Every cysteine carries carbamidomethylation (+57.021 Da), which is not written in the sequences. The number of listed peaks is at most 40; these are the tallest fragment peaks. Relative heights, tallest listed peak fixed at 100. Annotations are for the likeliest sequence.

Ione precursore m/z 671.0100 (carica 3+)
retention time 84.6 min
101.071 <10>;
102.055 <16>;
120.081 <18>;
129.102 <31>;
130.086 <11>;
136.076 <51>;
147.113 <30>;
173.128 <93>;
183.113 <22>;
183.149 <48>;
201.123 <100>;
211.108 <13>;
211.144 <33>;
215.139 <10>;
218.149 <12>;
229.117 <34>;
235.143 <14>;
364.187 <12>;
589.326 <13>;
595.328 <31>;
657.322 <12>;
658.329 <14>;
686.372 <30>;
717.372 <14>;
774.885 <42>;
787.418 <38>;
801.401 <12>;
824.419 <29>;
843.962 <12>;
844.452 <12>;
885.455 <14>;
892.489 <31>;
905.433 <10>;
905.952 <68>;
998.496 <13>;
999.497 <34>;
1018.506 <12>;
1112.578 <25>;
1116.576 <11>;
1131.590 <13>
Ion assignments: 102.055 (imm E) | 120.081 (imm F) | 129.102 (y1-H2O) | 130.086 (y1-NH3) | 136.076 (imm Y) | 147.113 (y1) | 173.128 (a2) | 183.113 (b2-H2O) | 201.123 (b2) | 218.149 (y2) | 364.187 (b3) | 717.372 (y13 2+) | 774.885 (y14 2+) | 824.419 (y15 2+) | 905.952 (y16 2+)
Call: SIYVDANRVDEFAELAAK, 90%
Modified residues: none
Formula: C89H139N23O30
Precursor mass error: +1.2 ppm
Matched intensity: 52%
Cleavages seen: 6 of 17
Precursor neutral mass: 2010.008 Da
Residues the ladder does not order: S1-I2, A6-A16

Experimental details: The protease here was trypsin. Instrument: Orbitrap Exploris 480, HCD.